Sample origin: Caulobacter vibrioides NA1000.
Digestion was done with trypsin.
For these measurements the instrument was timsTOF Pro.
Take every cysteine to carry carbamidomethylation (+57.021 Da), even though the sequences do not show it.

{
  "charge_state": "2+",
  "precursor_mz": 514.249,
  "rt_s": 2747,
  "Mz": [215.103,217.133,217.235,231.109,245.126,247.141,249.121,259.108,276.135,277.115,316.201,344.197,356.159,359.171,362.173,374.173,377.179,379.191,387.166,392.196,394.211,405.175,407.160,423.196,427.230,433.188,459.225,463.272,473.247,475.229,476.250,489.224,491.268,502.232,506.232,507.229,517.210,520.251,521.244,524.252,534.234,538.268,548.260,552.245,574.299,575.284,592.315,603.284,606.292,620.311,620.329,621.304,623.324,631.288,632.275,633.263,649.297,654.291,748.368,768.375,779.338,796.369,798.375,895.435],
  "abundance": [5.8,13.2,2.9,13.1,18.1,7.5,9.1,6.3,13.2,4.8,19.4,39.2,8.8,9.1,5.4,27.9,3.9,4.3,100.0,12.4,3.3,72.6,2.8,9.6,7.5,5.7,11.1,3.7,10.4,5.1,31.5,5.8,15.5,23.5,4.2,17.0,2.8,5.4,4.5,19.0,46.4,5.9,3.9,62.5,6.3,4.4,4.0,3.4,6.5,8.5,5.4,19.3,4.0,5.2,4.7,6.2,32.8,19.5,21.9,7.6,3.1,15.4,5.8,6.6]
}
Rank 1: EFQFPFVN (near certain, 99%)
Elemental formula: C51H66N10O13
Matched intensity: 65%
Backbone bonds with an ion: 6 of 7
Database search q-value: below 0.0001
Protein: Large ribosomal subunit protein uL5 (rplE, B8H4E6)
Residues: 178-185
Measured neutral mass: 1026.483 Da
Order taken from the database: E1-F2
Peak assignments:
y3 379.191
y4 476.250
y5 623.324
b2 277.115
b3 405.175
b4 552.245
b5 649.297
b6 796.369
b7 895.435
y2-NH3 215.103
y3-NH3 362.173
y4-NH3 459.225
y5-NH3 606.292
b2-H2O 259.108
b3-H2O 387.166
b4-H2O 534.234
b5-H2O 631.288
b5-NH3 632.275
b6-NH3 779.338
a2 249.121
a3 377.179
a4 524.252
a5 621.304
a6 768.375
FV internal 247.141
FQ internal 276.135
PFV internal 344.197
FPF internal 392.196
FPFV internal 491.268
FQFP internal 520.251